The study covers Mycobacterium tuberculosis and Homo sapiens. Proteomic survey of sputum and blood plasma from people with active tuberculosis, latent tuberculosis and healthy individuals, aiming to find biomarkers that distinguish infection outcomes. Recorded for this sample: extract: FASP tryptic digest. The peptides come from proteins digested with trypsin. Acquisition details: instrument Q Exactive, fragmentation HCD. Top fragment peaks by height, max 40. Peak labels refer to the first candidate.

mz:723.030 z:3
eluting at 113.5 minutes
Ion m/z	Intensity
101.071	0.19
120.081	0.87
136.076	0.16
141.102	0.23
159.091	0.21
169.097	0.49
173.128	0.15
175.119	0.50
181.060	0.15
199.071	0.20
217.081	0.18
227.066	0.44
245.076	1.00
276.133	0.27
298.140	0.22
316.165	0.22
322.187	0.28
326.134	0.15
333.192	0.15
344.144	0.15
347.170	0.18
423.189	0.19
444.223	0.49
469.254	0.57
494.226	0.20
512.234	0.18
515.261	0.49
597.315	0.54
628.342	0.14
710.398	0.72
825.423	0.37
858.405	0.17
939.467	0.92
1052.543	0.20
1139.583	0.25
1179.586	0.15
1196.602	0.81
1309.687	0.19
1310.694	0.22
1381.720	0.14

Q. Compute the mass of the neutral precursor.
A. 2166.068 Da, calculated as (m/z − 1.00728) × 3.

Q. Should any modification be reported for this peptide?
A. The answer is no.

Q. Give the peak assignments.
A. 101.071 is immonium Q | 120.081 is immonium F | 141.102 is int(PA-CO) | 169.097 is int(PA) | 175.119 is y1 | 217.081 is a2 | 227.066 is b2-H2O | 245.076 is b2 | 276.133 is int(FQ) | 316.165 is int(PAF) | 322.187 is y2 | 326.134 is b3-H2O | 344.144 is b3 | 347.170 is int(AFQ) | 423.189 is b4-H2O | 444.223 is int(PAFQ) | 469.254 is y3 | 494.226 is b5-H2O | 512.234 is b5 | 515.261 is int(PAFQA) | 597.315 is y4 | 628.342 is int(PAFQAL) | 710.398 is y5 | 825.423 is y6 | 858.405 is b8 | 939.467 is y7 | 1052.543 is y8 | 1139.583 is y9 | 1179.586 is y10-NH3 | 1196.602 is y10 | 1309.687 is y11 | 1310.694 is y11 iso1

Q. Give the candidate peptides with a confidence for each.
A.
- EDVPAFQALGSLNDLQFFR	confident, 99%

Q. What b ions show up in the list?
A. b2, b3, b5 and b8.